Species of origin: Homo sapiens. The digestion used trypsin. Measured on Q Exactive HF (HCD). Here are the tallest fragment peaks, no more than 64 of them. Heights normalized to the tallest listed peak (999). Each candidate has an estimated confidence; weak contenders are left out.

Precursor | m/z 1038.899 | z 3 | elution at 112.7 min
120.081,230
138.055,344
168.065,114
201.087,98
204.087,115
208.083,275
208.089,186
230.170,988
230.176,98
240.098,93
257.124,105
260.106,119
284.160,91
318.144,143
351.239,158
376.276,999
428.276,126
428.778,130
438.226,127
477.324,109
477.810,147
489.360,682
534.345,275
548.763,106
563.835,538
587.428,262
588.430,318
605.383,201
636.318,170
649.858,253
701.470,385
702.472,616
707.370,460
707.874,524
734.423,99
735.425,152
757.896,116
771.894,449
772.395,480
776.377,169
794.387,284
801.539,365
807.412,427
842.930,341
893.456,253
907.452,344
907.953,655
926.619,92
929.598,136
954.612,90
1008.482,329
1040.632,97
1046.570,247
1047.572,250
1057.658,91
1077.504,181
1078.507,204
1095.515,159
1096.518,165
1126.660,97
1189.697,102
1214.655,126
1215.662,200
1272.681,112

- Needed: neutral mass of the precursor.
  In daltons, 3113.675, from (m/z − 1.00728) × 3.

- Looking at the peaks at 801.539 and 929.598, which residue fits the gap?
  The gap amounts to 128.059; the matching residue is glutamine (Q) at residue mass 128.059.

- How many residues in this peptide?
  Residues: 23.

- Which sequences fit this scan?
  (tmt)-K(tmt)NPGVGN(deam)GDDEAAELMQQVNVLK(tmt) (very high, 98%)

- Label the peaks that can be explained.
  internal EA: 201.087
cleaved tag: 230.170
internal QQ: 257.124
internal MQ: 260.106
b_2++: 351.239
y_1+: 376.276
b_4++: 428.276
b_4++ iso1: 428.778
b_5++: 477.810
y_2+: 489.360
b_7++: 563.835
b_1+: 587.428
y_3+: 588.430
b_9++: 649.858
b_2+: 701.470
y_4+: 702.472
b_10++: 707.370
b_10++ iso1: 707.874
b_11++: 771.894
b_11++ iso1: 772.395
y_5+: 801.539
b_12++: 807.412
b_13++: 842.930
b_14++: 907.452
b_14++ iso1: 907.953
a_5+: 926.619
y_6+: 929.598
b_5+: 954.612
y_7-NH3+: 1040.632
y_7+: 1057.658
b_7+: 1126.660

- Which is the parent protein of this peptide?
  Microtubule-associated protein RP/EB family member 1 (MAPRE1, Q15691), residues 182 to 204.

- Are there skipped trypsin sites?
  Uncut after K1; total 1.

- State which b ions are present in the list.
  b1, b2, b4, b5, b7, b9, b10, b11, b12, b13 and b14.